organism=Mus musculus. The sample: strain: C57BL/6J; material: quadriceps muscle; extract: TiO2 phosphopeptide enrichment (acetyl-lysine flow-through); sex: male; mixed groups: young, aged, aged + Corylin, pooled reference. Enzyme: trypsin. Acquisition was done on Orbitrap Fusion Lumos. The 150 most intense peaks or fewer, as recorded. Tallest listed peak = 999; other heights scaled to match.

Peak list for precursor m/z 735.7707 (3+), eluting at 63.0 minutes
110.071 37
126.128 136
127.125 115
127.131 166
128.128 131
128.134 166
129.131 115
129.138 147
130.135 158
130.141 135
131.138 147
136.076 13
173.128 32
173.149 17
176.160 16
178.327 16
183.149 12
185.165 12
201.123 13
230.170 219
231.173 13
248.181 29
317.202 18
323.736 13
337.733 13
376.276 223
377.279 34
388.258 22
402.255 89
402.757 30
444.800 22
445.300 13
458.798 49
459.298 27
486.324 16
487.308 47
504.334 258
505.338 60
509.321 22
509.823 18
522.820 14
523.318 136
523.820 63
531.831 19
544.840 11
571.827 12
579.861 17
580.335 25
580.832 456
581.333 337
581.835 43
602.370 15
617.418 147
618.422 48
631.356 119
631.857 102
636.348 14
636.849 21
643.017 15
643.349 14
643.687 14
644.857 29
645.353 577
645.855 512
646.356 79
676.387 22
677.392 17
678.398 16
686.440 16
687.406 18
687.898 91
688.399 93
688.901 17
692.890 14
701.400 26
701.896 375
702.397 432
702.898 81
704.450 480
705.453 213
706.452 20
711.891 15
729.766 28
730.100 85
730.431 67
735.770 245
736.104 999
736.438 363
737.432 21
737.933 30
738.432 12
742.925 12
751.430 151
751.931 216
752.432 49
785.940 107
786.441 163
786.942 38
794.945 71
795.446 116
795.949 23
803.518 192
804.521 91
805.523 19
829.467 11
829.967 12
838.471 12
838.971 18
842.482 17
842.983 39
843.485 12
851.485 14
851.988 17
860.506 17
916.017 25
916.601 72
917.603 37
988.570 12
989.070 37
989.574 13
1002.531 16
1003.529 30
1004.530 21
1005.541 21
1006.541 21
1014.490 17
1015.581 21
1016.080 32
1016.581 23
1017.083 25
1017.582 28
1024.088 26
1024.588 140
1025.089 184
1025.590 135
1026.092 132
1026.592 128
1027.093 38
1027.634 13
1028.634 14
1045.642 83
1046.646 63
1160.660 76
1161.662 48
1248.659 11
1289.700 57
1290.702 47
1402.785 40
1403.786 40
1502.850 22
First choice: unidentified